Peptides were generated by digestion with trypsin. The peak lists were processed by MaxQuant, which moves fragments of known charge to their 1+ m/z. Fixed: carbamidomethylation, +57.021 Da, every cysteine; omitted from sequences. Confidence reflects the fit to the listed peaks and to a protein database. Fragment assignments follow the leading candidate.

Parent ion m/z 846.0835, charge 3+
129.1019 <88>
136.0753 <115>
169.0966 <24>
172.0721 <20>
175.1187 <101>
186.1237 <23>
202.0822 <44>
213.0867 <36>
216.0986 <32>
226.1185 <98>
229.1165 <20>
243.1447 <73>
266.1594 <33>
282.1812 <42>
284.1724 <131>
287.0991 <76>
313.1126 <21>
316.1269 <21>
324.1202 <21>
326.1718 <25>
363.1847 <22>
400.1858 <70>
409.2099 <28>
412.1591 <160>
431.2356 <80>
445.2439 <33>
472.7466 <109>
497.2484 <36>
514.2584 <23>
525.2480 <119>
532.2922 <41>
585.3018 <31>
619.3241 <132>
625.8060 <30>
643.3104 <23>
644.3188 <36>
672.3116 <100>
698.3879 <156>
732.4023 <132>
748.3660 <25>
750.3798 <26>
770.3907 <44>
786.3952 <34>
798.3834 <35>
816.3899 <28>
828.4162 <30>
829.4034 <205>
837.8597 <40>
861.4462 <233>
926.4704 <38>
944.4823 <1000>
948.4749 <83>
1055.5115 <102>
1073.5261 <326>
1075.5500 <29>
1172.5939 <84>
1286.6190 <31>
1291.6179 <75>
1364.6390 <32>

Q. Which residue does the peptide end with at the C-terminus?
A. That is lysine (K).

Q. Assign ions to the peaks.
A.
- y2, 284.1724
- y3, 431.2356
- y4, 532.2922
- y5, 619.3241
- y6, 732.4023
- y8, 944.4823
- y8²⁺, 472.7466
- y9, 1073.5261
- y10, 1172.5939
- y11, 1286.6190
- b5, 514.2584
- b6, 585.3018
- b7, 698.3879
- b8, 861.4462
- b9, 948.4749
- b12²⁺, 625.8060
- b13, 1364.6390
- y1-H2O, 129.1019
- y2-H2O, 266.1594
- y8-H2O, 926.4704
- y9-H2O, 1055.5115
- y15-H2O²⁺, 829.4034
- b4-NH3, 400.1858
- int PA, 169.0966
- int SN, 202.0822
- int PD, 213.0867
- int TN, 216.0986
- int VE, 229.1165
- int NK, 243.1447
- int PAL, 282.1812
- int NSN, 316.1269
- int VEP, 326.1718
- int PALY, 445.2439
- imm. Y, 136.0753

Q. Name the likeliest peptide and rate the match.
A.
#1 SSNKPALYSTNSNVEPDISTFHK (99%)

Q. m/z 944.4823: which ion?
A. The identity of the m/z 944.4823 peak is y8: the last 8 residues (PDISTFHK), charge 1+.

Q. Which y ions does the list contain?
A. y2, y3, y4, y5, y6, y8, y9, y10 and y11.